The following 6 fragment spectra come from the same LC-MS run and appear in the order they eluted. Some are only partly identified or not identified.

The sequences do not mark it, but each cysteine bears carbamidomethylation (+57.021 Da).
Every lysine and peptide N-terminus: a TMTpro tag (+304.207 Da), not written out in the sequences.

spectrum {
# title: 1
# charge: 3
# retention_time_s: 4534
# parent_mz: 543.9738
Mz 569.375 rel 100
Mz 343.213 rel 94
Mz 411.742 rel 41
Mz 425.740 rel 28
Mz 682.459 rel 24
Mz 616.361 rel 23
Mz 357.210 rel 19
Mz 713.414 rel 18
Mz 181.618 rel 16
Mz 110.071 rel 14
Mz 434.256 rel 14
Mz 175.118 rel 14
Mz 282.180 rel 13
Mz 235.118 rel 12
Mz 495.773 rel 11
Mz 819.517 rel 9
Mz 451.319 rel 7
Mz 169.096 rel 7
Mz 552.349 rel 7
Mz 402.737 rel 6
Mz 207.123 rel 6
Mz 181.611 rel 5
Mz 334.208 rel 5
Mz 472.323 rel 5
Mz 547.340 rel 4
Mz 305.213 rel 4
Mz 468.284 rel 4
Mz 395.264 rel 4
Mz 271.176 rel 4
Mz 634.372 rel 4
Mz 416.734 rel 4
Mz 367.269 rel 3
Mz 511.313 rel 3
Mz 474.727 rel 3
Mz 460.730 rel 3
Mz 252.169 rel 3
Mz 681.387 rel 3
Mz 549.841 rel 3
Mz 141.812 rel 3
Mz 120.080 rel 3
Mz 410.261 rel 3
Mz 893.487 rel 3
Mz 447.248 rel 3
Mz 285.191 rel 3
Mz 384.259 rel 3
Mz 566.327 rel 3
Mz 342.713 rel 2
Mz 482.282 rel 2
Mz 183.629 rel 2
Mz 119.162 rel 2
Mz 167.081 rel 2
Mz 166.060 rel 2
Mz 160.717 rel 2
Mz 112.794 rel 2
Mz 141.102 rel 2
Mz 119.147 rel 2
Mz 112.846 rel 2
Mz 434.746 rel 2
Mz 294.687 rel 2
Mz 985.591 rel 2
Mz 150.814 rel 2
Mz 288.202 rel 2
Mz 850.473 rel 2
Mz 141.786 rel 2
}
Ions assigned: y1 +R = 175.118 | y2 +I = 288.202 | y4 +AL = 472.323 | y5 +P = 569.375 | y5^2+ = 285.191 | y6 +L = 682.459 | y7 +H = 819.517 | y7^2+ = 410.261 | b1 +E = 434.256 | b2 +L = 547.340 | b5^2+ +S[Phospho]PH = 474.727 | y2-NH3 = 271.176 | y3-NH3 = 384.259 | y5-NH3 = 552.349 | y9-H3PO4 = 985.591 | y10-H3PO4^2+ = 549.841 | b3-H3PO4 = 616.361 | b4-H3PO4 = 713.414 | b5-H3PO4 = 850.473 | b5-H3PO4^2+ = 425.740 | b6-H3PO4^2+ = 482.282 | b8-H3PO4^2+ = 566.327 | parent-H3PO4^3+ = 511.313 | int(PA-CO) = 141.102 | int(PA) = 169.096 | int(PH-CO) = 207.123 | int(PH) = 235.118 | int(LPA) = 282.180 | int(LPAL) = 395.264 | Imm-H = 110.071 | whole tag = 305.213
Possible sequences:
1) ELS[Phospho]PHLPALIR 99%
Mods: phosphorylation on S3
Monoisotopic mass: 1628.8976 Da

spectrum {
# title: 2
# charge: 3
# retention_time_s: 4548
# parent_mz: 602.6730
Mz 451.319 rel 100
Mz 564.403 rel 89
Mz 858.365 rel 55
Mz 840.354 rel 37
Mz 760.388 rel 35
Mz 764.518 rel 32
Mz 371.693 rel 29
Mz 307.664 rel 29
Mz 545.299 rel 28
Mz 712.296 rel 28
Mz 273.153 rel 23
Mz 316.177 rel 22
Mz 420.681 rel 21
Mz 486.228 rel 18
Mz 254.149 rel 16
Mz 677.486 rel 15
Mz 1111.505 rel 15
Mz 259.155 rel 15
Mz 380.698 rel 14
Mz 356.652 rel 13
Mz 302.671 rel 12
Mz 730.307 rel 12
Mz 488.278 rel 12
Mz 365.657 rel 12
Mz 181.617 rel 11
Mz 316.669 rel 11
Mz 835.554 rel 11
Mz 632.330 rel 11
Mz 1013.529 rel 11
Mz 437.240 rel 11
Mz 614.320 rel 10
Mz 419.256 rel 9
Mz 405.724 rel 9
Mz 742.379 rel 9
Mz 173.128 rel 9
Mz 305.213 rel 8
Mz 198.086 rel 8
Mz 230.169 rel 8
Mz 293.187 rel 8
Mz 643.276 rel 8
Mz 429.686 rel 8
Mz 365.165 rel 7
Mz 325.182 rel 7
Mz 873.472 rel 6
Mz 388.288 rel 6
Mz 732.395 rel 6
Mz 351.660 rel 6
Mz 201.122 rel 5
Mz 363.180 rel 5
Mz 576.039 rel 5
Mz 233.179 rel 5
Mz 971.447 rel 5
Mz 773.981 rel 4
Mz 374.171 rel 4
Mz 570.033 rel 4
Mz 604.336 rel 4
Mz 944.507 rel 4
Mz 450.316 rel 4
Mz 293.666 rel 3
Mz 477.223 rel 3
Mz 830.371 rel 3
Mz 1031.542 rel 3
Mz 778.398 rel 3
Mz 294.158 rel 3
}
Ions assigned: y1 +K = 451.319 | y2 +L = 564.403 | y3 +L = 677.486 | y4 +S = 764.518 | y5 +A = 835.554 | b1 +N = 419.256 | b3 +S[Phospho]G = 643.276 | b4 +S = 730.307 | b5 +Q = 858.365 | b6 +L = 971.447 | b2-H3PO4 = 488.278 | b3-H3PO4 = 545.299 | b4-H3PO4 = 632.330 | b4-H2O = 712.296 | b5-H3PO4 = 760.388 | b5-H2O = 840.354 | b6-H3PO4 = 873.472 | b7-H3PO4 = 944.507 | b8-H3PO4 = 1031.542 | b8-H2O = 1111.505 | a5 = 830.371 | int(SL-CO) = 173.128 | int(SL) = 201.122 | whole tag = 305.213
Possible sequences:
1) NS[Phospho]GSQLASLLK 99%
Mods: phosphorylation on S2
Monoisotopic mass: 1804.9945 Da

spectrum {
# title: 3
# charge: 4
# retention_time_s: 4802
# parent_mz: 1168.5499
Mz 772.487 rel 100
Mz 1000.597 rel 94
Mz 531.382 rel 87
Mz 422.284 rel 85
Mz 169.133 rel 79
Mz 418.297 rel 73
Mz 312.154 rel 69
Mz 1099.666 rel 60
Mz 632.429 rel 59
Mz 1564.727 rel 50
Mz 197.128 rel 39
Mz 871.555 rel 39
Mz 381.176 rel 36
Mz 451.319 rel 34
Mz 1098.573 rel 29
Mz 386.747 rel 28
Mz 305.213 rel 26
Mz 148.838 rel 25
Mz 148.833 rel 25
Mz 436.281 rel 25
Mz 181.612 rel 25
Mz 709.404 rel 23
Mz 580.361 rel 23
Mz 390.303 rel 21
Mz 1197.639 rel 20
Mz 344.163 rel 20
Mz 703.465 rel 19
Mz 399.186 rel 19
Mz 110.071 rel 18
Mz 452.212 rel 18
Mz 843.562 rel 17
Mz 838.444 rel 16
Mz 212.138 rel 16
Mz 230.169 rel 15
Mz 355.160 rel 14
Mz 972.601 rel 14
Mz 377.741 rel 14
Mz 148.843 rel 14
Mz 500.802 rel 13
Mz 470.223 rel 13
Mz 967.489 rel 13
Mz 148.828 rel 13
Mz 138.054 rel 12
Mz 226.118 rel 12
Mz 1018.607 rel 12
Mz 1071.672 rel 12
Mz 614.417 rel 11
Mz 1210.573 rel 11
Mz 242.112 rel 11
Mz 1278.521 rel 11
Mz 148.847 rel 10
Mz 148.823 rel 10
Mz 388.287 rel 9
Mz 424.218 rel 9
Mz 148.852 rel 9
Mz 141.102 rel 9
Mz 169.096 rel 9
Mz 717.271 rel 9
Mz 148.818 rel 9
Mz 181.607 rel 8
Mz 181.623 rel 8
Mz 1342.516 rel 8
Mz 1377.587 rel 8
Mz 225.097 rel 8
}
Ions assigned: y1 +K = 451.319 | y2 +E = 580.361 | y3 +E = 709.404 | y4 +E = 838.444 | y5 +E = 967.489 | y7 +NE = 1210.573 | y10 +PQE = 1564.727 | b1 +L = 418.297 | b2 +L = 531.382 | b3 +T = 632.429 | b4 +A = 703.465 | b7 +S[Phospho]VE = 1098.573 | b8 +V = 1197.639 | b3-H2O = 614.417 | b5-H3PO4 = 772.487 | b6-H3PO4 = 871.555 | b7-H3PO4 = 1000.597 | b8-H3PO4 = 1099.666 | a1 = 390.303 | int(AP-CO) = 141.102 | int(AP) = 169.096 | int(VP-CO) = 169.133 | int(VP) = 197.128 | int(SH) = 225.097 | int(PQ) = 226.118 | int(PVD) = 312.154 | int(PVM[Oxidation]) = 344.163 | int(PQE) = 355.160 | int(PVDS) = 399.186 | int(PVDSA) = 470.223 | int(PVM[Oxidation]EED) = 717.271 | Imm-H = 110.071 | whole tag = 305.213
Possible sequences:
1) LLTAS[Phospho]VEVPVDSAPVM[Oxidation]EEDTNGESHVPQENEEEEEK 90%
Mods: phosphorylation on S5 and oxidation on M16
Monoisotopic mass: 4670.1603 Da

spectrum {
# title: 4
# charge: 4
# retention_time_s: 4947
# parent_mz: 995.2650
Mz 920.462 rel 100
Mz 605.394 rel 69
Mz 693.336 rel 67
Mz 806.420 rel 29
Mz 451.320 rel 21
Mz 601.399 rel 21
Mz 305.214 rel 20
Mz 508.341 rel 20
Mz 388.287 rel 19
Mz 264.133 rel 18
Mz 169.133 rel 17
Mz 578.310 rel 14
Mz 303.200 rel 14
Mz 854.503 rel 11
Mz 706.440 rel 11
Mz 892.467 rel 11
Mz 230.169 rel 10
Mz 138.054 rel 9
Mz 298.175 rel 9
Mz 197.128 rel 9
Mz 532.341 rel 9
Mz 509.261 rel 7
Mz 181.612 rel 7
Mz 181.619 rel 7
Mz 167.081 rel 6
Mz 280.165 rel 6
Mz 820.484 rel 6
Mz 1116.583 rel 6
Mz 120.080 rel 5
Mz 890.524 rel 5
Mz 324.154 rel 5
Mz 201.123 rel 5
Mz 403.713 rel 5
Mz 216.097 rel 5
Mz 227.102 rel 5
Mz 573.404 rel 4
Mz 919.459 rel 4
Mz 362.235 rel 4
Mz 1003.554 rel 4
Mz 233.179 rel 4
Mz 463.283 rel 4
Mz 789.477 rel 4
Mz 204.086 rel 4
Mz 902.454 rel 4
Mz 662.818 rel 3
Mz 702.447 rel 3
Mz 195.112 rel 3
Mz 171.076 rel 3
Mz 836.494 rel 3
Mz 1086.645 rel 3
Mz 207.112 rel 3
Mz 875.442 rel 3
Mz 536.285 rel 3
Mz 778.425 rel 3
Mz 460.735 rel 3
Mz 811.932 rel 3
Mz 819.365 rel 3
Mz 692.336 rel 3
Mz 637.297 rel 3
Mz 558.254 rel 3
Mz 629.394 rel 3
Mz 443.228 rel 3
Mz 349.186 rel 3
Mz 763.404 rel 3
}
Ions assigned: y1 +K = 451.320 | y2 +G = 508.341 | y3 +P = 605.394 | y3^2+ = 303.200 | y4 +T = 706.440 | y5 +N = 820.484 | b1 +G = 362.235 | b2 +T = 463.283 | b3 +D = 578.310 | b4 +D = 693.336 | b5 +L = 806.420 | b6 +N = 920.462 | b8 +PV = 1116.583 | b14^2+ = 1003.554 | b6-H2O = 902.454 | a5 = 778.425 | a6 = 892.467 | int(PV-CO) = 169.133 | int(PP) = 195.112 | int(PV) = 197.128 | int(VT) = 201.123 | int(NT) = 216.097 | int(PE) = 227.102 | int(PVT-H2O) = 280.165 | int(PVT) = 298.175 | int(PPE) = 324.154 | int(PPEFS) = 558.254 | int(PAK) = 601.399 | int(TPAK) = 702.447 | Imm-F = 120.080 | whole tag = 305.214
Possible sequences:
1) GTDDLNPVTSTPAKPSS[Phospho]PPPEFSFNTPGK 50%
2) GTDDLNPVTSTPAKPSSPPPEFS[Phospho]FNTPGK 20%
3) GTDDLNPVTSTPAKPS[Phospho]SPPPEFSFNTPGK 10%
The peaks do not settle the modification site.

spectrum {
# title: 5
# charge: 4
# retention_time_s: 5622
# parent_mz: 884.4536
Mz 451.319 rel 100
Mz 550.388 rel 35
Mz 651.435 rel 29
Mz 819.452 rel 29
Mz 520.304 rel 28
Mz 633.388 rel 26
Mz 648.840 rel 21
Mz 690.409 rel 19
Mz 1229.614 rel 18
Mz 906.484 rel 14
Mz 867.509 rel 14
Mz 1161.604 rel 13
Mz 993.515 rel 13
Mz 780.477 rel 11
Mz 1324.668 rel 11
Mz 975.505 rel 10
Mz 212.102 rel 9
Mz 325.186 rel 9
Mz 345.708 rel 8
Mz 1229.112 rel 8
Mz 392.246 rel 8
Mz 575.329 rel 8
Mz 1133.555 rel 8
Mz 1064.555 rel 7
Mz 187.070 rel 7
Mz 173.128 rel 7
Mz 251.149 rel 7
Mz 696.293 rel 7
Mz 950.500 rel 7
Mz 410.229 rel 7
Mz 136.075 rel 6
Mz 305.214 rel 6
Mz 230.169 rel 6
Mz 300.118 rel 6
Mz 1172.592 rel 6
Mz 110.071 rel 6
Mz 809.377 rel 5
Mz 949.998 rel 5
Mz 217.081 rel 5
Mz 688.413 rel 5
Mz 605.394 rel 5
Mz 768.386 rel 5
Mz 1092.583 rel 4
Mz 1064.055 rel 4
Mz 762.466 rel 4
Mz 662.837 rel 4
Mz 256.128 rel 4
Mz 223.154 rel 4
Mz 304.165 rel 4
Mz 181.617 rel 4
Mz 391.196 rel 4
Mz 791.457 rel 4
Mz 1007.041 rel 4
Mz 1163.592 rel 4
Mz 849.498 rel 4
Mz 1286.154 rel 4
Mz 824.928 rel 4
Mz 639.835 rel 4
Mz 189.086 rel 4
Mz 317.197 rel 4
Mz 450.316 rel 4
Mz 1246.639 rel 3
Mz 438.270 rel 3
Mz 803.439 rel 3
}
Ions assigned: y1 +K = 451.319 | y2 +V = 550.388 | y3 +T = 651.435 | y4 +E = 780.477 | y5 +S = 867.509 | b1 +S = 392.246 | b2 +Q = 520.304 | b3 +L = 633.388 | b4 +G = 690.409 | b5 +E = 819.452 | b6 +S = 906.484 | b7 +S = 993.515 | b8 +V = 1092.583 | y4-H2O = 762.466 | y5-H2O = 849.498 | b7-H2O = 975.505 | b9-H3PO4 = 1161.604 | b10-H3PO4 = 1324.668 | b15-H3PO4^2+ = 949.998 | b17-H3PO4^2+ = 1064.055 | b20-H3PO4^2+ = 1229.112 | a3 = 605.394 | a5 = 791.457 | int(GE) = 187.070 | int(ES-CO) = 189.086 | int(PN) = 212.102 | int(ES) = 217.081 | int(IH-CO) = 223.154 | int(IH) = 251.149 | int(PNI) = 325.186 | int(PNII) = 438.270 | int(PNIIH) = 575.329 | int(PNIIHI) = 688.413 | Imm-H = 110.071 | Imm-Y = 136.075 | whole tag = 305.214 | b15-H3PO4^2+ isotope = 950.500 | b17-H3PO4^2+ isotope = 1064.555 | b20-H3PO4^2+ isotope = 1229.614
Possible sequences:
1) SQLGESSVS[Phospho]YPNIIHIDSENLSETVK 99%
Mods: phosphorylation on S9
Monoisotopic mass: 3533.7788 Da

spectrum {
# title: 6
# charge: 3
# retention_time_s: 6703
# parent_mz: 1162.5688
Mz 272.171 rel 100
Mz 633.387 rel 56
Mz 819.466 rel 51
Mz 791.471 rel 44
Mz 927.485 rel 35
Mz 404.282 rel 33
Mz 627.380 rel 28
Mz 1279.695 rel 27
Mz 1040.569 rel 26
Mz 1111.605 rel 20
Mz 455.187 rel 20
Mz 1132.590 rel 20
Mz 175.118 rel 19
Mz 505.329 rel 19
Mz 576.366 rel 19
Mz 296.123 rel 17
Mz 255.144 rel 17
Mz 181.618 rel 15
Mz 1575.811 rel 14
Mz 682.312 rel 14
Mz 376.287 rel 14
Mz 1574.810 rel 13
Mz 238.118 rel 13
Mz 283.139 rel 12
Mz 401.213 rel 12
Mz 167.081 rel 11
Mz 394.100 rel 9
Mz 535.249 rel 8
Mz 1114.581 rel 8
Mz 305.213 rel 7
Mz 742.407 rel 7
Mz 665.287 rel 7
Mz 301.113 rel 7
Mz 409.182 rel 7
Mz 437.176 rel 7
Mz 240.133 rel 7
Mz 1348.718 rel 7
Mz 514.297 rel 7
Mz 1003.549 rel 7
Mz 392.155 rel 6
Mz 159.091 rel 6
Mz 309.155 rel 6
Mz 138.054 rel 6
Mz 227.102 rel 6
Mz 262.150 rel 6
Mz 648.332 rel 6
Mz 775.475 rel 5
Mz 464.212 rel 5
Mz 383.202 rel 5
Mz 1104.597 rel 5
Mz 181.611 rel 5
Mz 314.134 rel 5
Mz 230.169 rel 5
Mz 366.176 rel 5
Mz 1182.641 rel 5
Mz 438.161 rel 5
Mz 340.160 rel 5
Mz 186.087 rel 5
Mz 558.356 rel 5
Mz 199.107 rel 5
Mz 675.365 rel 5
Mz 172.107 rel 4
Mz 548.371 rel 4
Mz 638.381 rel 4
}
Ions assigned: y1 +R = 175.118 | y2 +P = 272.171 | y3 +E = 401.213 | y4 +L = 514.297 | y5 +L = 627.380 | y6 +D = 742.407 | y8 +GQ = 927.485 | y9 +L = 1040.569 | y10 +A = 1111.605 | y11 +A = 1182.641 | y12 +P = 1279.695 | b1 +V = 404.282 | b2 +T = 505.329 | b3 +A = 576.366 | b4 +G = 633.387 | b5 +W = 819.466 | b7 +PS = 1003.549 | b8 +E = 1132.590 | y2-NH3 = 255.144 | y3-H2O = 383.202 | y13-H3PO4 = 1348.718 | y15-H3PO4 = 1574.810 | b3-H2O = 558.356 | b8-H2O = 1114.581 | a1 = 376.287 | a3 = 548.371 | a5 = 791.471 | a8 = 1104.597 | int(GQ) = 186.087 | int(EP-CO) = 199.107 | int(EP) = 227.102 | int(PAA) = 240.133 | int(PGQ) = 283.139 | int(PSE-H2O) = 296.123 | int(QGD) = 301.113 | int(PSE) = 314.134 | int(PGQG) = 340.160 | int(PES[Phospho]) = 394.100 | int(PGQGD) = 455.187 | Imm-W = 159.091 | whole tag = 305.213 | y15-H3PO4 isotope = 1575.811
Possible sequences:
1) VTAGWPSEPGQGDLNPES[Phospho]PAALGQDLLEPR 99%
Mods: phosphorylation on S18
Monoisotopic mass: 3484.6836 Da

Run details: Biological source: Homo sapiens. The study asks how inhibition of Aurora kinase B with barasertib changes protein phosphorylation in wild-type and Cdh1 mutant RPE1 cells. Conditions were multiplexed with TMT16 labelling, and phosphopeptides were enriched and analysed; both runs hold the pooled labelled mix. Proteolysis was carried out with trypsin. Acquisition details: instrument Orbitrap Eclipse, fragmentation HCD.